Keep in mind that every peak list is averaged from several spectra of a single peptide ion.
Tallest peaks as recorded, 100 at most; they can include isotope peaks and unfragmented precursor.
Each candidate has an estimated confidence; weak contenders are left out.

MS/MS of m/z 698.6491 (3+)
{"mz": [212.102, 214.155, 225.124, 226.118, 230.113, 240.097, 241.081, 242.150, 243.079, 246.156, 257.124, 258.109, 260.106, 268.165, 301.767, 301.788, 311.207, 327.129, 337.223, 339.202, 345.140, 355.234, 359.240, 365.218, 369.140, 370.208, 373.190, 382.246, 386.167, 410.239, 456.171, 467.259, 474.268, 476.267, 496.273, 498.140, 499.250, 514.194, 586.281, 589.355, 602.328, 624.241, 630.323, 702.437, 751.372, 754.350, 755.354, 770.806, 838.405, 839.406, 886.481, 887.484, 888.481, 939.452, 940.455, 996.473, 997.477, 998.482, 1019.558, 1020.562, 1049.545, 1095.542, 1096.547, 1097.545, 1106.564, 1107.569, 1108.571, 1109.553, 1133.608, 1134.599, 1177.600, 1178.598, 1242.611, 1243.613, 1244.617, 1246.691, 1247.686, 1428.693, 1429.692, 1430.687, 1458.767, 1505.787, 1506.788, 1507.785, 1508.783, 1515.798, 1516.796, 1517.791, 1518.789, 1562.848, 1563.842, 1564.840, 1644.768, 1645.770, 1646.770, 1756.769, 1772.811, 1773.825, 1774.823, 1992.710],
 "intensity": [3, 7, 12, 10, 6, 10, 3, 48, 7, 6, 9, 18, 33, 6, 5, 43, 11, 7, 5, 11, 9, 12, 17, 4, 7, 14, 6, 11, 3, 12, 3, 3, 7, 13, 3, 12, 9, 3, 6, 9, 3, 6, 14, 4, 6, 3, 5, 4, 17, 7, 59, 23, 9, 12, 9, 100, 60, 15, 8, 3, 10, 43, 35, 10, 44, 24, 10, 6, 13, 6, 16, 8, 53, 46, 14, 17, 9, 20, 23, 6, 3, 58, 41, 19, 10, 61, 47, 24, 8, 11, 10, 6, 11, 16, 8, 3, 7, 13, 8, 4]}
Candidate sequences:
* LQQES[Phospho]WFVGTSNYDLAR 0.99
Mods: phosphorylation on S5 | Calculated monoisotopic mass: 2092.9255 Da | Organism: Escherichia coli | Stretches of unproven order: L1-Q2, N12-Y13, A16-R17
Ions assigned: 996.473 y9 | 997.477 y9 13C | 1242.611 y11 | 242.150 b2 | 1243.613 y11 13C | 1095.542 y10 | 1096.547 y10 13C | 1429.692 y12 13C | 1428.693 y12 | 359.240 y3 | 838.405 y7 | 998.482 y9 13C2 | 1244.617 y11 13C2 | 370.208 b3 | 939.452 y8 | 225.124 b2-NH3 | 1097.545 y10 13C2 | 940.455 y8 13C | 499.250 b4 | 474.268 y4 | 839.406 y7 13C | 214.155 a2 | 1430.687 y12 13C2 | 246.156 y2 | 751.372 y6 | 386.167 int. QQE | 754.350 b6-H3PO4

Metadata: The sample material stems from Escherichia coli. Precursor fragmentation: HCD.